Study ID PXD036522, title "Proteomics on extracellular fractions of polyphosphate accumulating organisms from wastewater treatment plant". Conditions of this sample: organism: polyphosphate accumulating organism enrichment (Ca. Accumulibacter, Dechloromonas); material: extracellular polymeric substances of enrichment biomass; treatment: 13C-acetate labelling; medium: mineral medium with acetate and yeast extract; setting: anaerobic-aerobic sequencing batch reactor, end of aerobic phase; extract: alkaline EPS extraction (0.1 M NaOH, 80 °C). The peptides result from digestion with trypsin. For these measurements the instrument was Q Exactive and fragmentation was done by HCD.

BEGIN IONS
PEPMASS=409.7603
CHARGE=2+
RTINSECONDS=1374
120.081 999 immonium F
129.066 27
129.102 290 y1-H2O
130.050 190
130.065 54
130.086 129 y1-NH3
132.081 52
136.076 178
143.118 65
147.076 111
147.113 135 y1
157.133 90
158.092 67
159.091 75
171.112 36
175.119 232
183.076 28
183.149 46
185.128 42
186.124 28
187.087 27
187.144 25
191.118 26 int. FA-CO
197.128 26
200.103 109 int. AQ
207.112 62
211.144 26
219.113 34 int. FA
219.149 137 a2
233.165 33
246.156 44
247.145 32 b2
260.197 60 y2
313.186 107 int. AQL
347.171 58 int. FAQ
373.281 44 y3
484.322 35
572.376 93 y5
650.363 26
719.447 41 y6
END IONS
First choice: VFAQLLK
Certainty: 98%
PTMs: none | Theoretical neutral mass: 817.5062 Da | Error: -0.2 ppm | Bonds covered: 5 of 6 | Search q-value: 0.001 | Neutral mass: 817.506 Da